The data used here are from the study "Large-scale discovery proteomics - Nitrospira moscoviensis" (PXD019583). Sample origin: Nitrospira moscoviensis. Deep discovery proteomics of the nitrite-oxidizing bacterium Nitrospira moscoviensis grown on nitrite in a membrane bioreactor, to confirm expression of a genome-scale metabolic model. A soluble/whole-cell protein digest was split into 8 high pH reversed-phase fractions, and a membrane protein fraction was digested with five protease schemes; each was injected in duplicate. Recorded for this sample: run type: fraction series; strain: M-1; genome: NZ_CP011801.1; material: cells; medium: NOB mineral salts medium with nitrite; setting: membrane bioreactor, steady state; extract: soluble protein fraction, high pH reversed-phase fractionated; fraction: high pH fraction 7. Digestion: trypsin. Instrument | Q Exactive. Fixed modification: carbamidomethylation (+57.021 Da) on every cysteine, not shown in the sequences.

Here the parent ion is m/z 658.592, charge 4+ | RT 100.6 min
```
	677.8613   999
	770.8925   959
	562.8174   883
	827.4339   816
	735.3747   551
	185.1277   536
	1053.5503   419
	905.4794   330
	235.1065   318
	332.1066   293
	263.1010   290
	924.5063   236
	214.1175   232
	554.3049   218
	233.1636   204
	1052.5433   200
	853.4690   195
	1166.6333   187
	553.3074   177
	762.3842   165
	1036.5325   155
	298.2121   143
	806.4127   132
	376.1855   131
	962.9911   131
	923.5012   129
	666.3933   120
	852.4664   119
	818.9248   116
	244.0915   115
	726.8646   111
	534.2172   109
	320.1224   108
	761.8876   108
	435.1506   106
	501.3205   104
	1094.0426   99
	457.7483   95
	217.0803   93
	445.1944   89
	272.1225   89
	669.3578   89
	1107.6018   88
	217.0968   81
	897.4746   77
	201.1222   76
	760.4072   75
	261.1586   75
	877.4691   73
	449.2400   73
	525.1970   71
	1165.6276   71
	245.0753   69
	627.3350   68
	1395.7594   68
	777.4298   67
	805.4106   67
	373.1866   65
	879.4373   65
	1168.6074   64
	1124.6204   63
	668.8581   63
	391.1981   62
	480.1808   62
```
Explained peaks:
- 501.3205: y4
- 777.4298: y6
- 457.7483: y7++
- 1124.6204: y9
- 562.8174: y9++
- 627.3350: y10++
- 677.8613: y11++
- 735.3747: y12++
- 770.8925: y13++
- 827.4339: y14++
- 905.4794: y16++
- 962.9911: y17++
- 1036.5325: y18++
- 1094.0426: y19++
- 185.1277: b2
- 298.2121: b3
- 760.4072: y6-NH3
- 449.2400: y7-NH3++
- 1107.6018: y9-NH3
- 554.3049: y9-NH3++
- 668.8581: y11-H2O++
- 726.8646: y12-NH3++
- 761.8876: y13-H2O++
- 762.3842: y13-NH3++
- 818.9248: y14-NH3++
- 217.0803: int. DT
- 233.1636: int. IF-CO
- 235.1065: int. FD-CO
- 261.1586: int. IF
- 263.1010: int. FD
- 272.1225: int. DGV
- 320.1224: int. FDG
- 376.1855: int. IFD
- 435.1506: int. DFDG
- 525.1970: int. FDFD
- 669.3578: y11-H2O++ isotope
First choice: ALIFDFDGVIADTEPLHFEGLRR
Est. probability: 99%
Theoretical neutral mass: 2630.3493 Da | Share of listed intensity explained: 70% | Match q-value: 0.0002 | From protein: Putative beta-phosphoglucomutase (NITMOv2_1428, A0A0K2GA83) | Protein positions: 3-25 | Organism: Nitrospira moscoviensis | Observed mass: 2630.339 Da | Order taken from the database: A1-L2, G8-V9, P15-L16, F18-E19, G20-R23